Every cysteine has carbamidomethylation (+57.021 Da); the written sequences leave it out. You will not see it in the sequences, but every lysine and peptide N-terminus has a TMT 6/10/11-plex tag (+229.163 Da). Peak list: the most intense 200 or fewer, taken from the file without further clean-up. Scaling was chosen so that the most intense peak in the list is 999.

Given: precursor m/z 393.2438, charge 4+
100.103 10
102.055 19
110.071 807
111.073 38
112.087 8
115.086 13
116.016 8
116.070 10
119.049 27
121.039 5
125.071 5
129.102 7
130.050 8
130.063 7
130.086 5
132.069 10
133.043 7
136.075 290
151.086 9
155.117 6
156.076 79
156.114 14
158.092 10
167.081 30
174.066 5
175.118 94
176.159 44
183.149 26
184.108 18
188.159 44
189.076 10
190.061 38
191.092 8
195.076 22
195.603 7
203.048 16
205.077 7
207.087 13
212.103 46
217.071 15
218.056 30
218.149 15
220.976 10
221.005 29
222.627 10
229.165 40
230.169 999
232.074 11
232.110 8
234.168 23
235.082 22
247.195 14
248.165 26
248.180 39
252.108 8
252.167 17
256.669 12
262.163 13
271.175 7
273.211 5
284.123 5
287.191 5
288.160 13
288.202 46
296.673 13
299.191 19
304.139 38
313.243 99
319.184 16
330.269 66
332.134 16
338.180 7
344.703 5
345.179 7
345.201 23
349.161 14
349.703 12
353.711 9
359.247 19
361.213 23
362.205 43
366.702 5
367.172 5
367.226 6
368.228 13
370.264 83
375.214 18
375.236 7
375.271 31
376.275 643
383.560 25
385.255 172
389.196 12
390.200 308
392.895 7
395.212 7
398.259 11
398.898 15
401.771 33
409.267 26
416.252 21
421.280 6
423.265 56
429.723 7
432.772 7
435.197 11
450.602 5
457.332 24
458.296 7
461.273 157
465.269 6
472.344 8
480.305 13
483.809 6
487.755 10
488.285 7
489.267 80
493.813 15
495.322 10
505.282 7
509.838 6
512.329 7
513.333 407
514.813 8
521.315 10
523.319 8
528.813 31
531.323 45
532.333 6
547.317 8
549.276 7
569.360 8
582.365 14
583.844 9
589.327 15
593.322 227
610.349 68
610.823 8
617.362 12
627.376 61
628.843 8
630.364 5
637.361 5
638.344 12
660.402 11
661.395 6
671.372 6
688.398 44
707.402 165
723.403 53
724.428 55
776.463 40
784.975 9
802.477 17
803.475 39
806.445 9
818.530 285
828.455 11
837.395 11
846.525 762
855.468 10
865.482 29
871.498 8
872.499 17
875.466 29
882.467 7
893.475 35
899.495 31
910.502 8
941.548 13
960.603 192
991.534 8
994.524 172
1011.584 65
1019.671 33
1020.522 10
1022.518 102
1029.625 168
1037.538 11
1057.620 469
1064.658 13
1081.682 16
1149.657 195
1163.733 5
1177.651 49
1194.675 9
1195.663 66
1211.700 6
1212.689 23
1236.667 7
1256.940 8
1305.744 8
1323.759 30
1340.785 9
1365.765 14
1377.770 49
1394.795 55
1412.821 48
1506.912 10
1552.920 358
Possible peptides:
  CVKPNHK [confident, 99%]
Elemental formula: C61[13C]12H123N16[15N]3O16S; Theoretical neutral mass: 1568.9430 Da; Precursor error: +2.0 ppm; Protein's organism: Nematostella vectensis; Residues whose order the peaks leave open: none
Fragment assignments:
  110.071 Imm-H
  111.073 Imm-H+i
  133.043 Imm-C(cam)
  184.108 int PN-CO
  212.103 int PN
  230.169 whole tag
  252.108 int NH
  271.175 y5⁴⁺
  349.161 int PNH
  359.247 y1-NH3
  362.205 a1
  376.275 y1
  390.200 b1
  398.898 b6³⁺
  457.332 int VK
  461.273 a2
  489.267 b2
  495.322 y2-H2O
  513.333 y2
  569.360 int KPN
  582.365 y6-NH3²⁺
  589.327 b6-NH3²⁺
  610.349 y3-NH3
  627.376 y3
  707.402 y4-NH3
  724.428 y4
  818.530 a3
  846.525 b3
  1029.625 a5
  1057.620 b5
  1064.658 y5-NH3
  1081.682 y5
  1163.733 y6-NH3
  1177.651 b6-NH3
  1194.675 b6

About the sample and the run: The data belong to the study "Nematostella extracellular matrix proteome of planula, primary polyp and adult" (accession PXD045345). Biological source: Nematostella vectensis. The sample: material: decellularized mesoglea (extracellular matrix). The sample was digested using trypsin. Instrument: Q Exactive.